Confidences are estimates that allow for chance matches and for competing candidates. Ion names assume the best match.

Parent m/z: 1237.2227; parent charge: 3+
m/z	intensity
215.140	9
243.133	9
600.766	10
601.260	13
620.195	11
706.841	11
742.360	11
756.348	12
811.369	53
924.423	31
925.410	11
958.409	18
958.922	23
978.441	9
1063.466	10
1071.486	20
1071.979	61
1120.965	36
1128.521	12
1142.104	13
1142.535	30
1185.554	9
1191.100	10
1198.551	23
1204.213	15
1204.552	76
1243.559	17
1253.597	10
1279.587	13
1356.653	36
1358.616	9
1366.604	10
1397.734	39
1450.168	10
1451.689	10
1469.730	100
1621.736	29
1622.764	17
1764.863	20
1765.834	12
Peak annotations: 756.348 y6, 958.409 y8, 1071.486 y9, 1142.535 y10, 1279.587 y11, 1366.604 y12, 1621.736 y15, 811.369 y15²⁺, 924.423 y17²⁺, 1120.965 y20²⁺, 243.133 b2, 978.441 b8, 1243.559 b10, 1356.653 b11, 1469.730 b12, 958.922 y18-H3PO4²⁺, 1071.979 y20-H3PO4²⁺, 1128.521 y21-H3PO4²⁺, 1253.597 y23-H3PO4²⁺, 1451.689 b12-H2O, 1764.863 b15-H3PO4, 215.140 a2, 1204.552 parent-H3PO4³⁺, 620.195 PES[Phospho]PE internal
Assignment: IEEDNLTYQHLLPES[Phospho]PEPSASHALSDYETSEK
Confidence: 90%
Calculated mass: 3708.6356 Da | Matched intensity: 75% | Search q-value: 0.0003 | Taxon: Homo sapiens | Order taken from the database: I1-E2, E3-Y8, Q9-H10, P13-S15, P16-E17, P18-A20, S25-D26, Y27-K32

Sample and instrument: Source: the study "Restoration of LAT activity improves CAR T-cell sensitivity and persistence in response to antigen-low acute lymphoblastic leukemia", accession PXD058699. The specimen is from Homo sapiens. The proteins underwent trypsin digestion. Run on Q Exactive HF-X, fragmented with HCD.